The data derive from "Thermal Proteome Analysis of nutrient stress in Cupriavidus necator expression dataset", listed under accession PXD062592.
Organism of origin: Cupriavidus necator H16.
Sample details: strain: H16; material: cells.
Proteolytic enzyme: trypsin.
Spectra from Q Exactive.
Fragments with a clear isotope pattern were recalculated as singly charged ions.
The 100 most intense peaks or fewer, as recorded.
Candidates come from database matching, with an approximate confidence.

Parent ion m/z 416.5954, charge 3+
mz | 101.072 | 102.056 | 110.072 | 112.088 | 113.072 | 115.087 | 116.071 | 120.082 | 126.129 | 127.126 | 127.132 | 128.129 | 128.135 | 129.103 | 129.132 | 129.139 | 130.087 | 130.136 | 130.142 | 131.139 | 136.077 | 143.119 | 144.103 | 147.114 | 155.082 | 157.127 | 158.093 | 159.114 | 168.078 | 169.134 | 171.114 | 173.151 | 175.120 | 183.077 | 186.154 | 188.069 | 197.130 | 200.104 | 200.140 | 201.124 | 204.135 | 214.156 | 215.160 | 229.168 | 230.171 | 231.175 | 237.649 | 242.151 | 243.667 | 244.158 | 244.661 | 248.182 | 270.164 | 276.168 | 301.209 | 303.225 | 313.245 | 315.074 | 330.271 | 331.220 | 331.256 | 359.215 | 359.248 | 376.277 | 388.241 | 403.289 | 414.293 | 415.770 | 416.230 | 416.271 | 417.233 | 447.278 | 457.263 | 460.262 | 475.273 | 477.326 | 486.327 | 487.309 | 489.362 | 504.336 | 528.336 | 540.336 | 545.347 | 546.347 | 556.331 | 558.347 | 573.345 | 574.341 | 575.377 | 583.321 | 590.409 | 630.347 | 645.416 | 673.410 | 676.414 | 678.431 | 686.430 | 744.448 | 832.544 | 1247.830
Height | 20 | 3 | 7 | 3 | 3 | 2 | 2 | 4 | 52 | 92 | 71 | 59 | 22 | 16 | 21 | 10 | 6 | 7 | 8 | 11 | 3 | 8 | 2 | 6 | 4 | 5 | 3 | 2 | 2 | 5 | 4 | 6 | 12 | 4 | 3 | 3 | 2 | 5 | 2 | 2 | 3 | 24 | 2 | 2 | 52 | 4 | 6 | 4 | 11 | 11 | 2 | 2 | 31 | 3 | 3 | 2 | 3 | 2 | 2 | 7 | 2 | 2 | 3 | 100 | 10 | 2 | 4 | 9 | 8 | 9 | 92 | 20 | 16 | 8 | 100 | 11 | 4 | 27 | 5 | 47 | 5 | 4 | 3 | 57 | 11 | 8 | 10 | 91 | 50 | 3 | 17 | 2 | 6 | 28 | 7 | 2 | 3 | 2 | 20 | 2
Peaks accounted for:
376.277: y1
504.336: y2
575.377: y3
331.220: b1
388.241: b2
475.273: b3
574.341: b4
673.410: b5
744.448: b6
359.248: y1-NH3
486.327: y2-H2O
487.309: y2-NH3
244.158: y2-NH3 2+
558.347: y3-NH3
457.263: b3-H2O
556.331: b4-H2O
303.225: a1
447.278: a3
546.347: a4
645.416: a5
143.119: internal VA-CO
171.114: internal VA
200.104: internal AQ
101.072: immonium Q
230.171: intact tag
126.129: reporter ion
127.126: reporter ion
127.132: reporter ion
128.129: reporter ion
128.135: reporter ion
129.132: reporter ion
129.139: reporter ion
130.136: reporter ion
130.142: reporter ion
131.139: reporter ion
231.175: intact tag isotope
244.661: y2-NH3 2+ isotope
Interpretation: [TMT6plex]-TGSVVAQK[TMT6plex]
How sure: 0.99
Runners-up: -
PTMs: a TMT 6/10/11-plex tag on the N-terminus and a TMT 6/10/11-plex tag on K8
Molecular formula: C49[13C]8H100N12[15N]2O16
Precursor error: -0.6 ppm
Bond coverage: 7 of 7
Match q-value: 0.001
Organism: Cupriavidus necator
Order taken from the database: none